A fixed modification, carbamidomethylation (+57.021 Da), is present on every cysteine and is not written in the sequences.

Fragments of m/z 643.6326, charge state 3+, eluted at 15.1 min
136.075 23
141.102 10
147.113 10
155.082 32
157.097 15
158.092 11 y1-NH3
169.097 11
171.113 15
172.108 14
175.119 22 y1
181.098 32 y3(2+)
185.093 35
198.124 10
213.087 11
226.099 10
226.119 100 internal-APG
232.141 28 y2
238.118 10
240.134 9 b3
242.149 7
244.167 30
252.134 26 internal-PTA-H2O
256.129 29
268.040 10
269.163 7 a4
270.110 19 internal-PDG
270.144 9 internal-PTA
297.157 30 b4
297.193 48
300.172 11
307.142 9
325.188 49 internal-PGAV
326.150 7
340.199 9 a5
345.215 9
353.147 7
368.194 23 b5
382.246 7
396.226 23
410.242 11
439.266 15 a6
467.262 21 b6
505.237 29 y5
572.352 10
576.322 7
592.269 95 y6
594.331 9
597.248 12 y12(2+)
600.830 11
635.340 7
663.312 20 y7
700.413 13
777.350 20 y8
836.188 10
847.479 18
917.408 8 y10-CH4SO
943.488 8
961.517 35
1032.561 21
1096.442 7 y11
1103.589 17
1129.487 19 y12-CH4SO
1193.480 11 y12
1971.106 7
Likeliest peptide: AAPGAVPTAPDGM(ox)NASGSEGR [0.99]
Mods: oxidation on M13 | Elemental formula: C77H125N25O31S | Calculated mass: 1927.8694 Da | Mass error: +3.4 ppm | Cleavages seen: 13 of 20 | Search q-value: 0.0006 | Protein: Peptidoglycan-associated protein (pal, A0A0K2GHI3) | Species: Nitrospira moscoviensis | Measured neutral mass: 1927.876 Da | Order taken from the database: A1-P3, P7-A9, D11-M13, G17-S18

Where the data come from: The origin of the sample is Nitrospira moscoviensis. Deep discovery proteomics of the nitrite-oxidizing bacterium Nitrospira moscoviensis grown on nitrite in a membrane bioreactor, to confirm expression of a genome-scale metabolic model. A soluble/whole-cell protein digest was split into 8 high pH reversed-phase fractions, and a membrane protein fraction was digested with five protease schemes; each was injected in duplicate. Sample details: strain: M-1; genome: NZ_CP011801.1; material: cells; medium: NOB mineral salts medium with nitrite; setting: membrane bioreactor, steady state; extract: membrane protein fraction (DDM solubilised). Protease for the digest: trypsin. The mass spectrometer used for acquisition was Q Exactive.